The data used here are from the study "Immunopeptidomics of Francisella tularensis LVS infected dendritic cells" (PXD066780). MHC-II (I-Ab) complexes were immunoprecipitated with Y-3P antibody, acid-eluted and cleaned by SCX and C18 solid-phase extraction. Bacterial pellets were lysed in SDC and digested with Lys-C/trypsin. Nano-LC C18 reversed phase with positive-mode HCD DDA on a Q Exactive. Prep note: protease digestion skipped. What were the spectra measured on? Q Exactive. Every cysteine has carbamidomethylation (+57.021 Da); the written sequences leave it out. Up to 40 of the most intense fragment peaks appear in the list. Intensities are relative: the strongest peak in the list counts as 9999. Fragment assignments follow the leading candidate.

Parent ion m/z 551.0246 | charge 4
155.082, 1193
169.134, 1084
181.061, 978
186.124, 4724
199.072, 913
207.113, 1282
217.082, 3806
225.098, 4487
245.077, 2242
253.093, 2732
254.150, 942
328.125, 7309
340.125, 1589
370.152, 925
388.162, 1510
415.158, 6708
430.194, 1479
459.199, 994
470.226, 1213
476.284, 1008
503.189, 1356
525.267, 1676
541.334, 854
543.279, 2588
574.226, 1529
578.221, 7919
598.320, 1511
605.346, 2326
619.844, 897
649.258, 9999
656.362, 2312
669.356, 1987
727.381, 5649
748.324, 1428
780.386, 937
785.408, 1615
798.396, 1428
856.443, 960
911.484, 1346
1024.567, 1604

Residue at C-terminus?
G = glycine.

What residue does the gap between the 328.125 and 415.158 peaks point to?
A gap of 87.033 fits serine (S), residue mass 87.032.

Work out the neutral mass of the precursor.
Applying (m/z − 1.00728) × 4 yields 2200.069 Da.

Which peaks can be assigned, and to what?
155.08 = int(GP) | 186.12 = int(GK) | 217.08 = a2 | 225.10 = int(SH) | 245.08 = b2 | 253.09 = int(HD) | 254.15 = int(GPV) | 328.13 = y3 | 340.13 = int(SHD) | 370.15 = int(YSH-H2O) | 388.16 = int(YSH) | 415.16 = y4 | 430.19 = b4 | 459.20 = int(AYSH) | 503.19 = int(YSHD) | 525.27 = b5-H2O | 543.28 = b5 | 578.22 = y5 | 649.26 = y6 | 656.36 = b6 | 727.38 = b14(2+) | 748.32 = y7 | 785.41 = b7 | 856.44 = b8

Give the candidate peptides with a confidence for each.
DEGKLLEAKGPVTDVAYSHDG
Assignment confidence: 99%

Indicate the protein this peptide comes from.
WD repeat-containing protein 1 (Wdr1, O88342, Mus musculus), residues 481 to 501.

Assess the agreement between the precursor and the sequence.
Using the theoretical m/z of 551.0235, one obtains an error of +2.0 ppm.

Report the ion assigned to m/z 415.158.
At m/z 415.158: y4, corresponding to the last 4 residues (SHDG), charge 1+.